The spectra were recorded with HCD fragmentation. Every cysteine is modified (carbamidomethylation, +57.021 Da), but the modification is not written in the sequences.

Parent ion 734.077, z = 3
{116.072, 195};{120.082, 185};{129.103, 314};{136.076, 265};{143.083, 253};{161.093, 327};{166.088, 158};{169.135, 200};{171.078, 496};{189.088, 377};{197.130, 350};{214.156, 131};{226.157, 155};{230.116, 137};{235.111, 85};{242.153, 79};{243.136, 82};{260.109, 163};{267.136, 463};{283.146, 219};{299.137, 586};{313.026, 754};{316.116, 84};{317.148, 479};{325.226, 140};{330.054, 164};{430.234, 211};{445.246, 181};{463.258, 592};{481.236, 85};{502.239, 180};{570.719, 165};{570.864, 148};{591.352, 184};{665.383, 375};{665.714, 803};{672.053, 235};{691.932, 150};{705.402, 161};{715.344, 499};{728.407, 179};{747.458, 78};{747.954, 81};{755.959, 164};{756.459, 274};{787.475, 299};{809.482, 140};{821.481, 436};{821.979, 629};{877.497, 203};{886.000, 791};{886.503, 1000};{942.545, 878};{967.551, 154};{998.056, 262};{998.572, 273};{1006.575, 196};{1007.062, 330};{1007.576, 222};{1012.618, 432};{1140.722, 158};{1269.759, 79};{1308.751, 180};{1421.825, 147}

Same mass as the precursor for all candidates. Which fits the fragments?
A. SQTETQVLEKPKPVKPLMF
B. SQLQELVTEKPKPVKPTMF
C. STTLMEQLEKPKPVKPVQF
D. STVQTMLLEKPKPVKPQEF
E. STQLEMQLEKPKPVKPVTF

E, STQLEMQLEKPKPVKPVTF.

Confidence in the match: 99%
Marked peaks: 166.088 -> y1, 267.136 -> y2, 463.258 -> y4, 591.352 -> y5, 787.475 -> y7, 1012.618 -> y9, 1140.722 -> y10, 570.864 -> y10 2+, 1269.759 -> y11, 691.932 -> y12 2+, 755.959 -> y13 2+, 821.481 -> y14 2+, 886.000 -> y15 2+, 942.545 -> y16 2+, 1006.575 -> y17 2+, 189.088 -> b2, 317.148 -> b3, 430.234 -> b4, 967.551 -> b17 2+, 445.246 -> y4-H2O, 998.056 -> y17-NH3 2+, 171.078 -> b2-H2O, 299.137 -> b3-H2O, 161.093 -> a2, 728.407 -> precursor-NH3 3+, 169.135 -> internal-PV-CO, 197.130 -> internal-PV, 214.156 -> internal-QL-CO, 226.157 -> internal-KP, 230.116 -> internal-TQ, 242.153 -> internal-QL, 243.136 -> internal-LE, 260.109 -> internal-MQ, 325.226 -> internal-KPV, 502.239 -> internal-QLEM, 120.082 -> Imm-F, 756.459 -> y13 2+ isotope, 821.979 -> y14 2+ isotope, 886.503 -> y15 2+ isotope